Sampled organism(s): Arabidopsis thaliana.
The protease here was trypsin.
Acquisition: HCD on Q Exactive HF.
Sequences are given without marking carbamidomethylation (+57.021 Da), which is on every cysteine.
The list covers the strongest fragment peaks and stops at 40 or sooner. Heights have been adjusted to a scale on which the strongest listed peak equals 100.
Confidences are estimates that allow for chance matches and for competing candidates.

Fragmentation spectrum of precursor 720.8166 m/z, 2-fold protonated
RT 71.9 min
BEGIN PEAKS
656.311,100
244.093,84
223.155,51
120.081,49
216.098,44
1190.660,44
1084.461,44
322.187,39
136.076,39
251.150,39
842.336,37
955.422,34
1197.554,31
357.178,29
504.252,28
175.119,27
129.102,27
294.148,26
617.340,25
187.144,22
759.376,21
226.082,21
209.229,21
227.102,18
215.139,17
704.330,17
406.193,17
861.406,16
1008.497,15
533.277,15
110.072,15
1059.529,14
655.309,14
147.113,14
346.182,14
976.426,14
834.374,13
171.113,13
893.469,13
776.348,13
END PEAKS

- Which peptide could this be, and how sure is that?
  1. NEIEICFESGDK	almost certain

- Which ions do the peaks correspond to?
    147.113 y1
  406.193 y4
  842.336 y7
  955.422 y8
  1084.461 y9
  1197.554 y10
  244.093 b2
  357.178 b3
  129.102 y1-H2O
  226.082 b2-H2O
  216.098 a2
  120.081 imm. F

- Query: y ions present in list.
  y1, y4, y7, y8, y9 and y10.

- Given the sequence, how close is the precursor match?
  From the calculated m/z, 720.8192, an error of -3.6 ppm follows.

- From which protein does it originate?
  Probable galactinol--sucrose galactosyltransferase 2 (RFS2, Q94A08), residues 137 to 148 (shared; other genes: 1).

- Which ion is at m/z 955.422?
  What appears at m/z 955.422 is y8, namely the last 8 residues (ICFESGDK), charge 1+.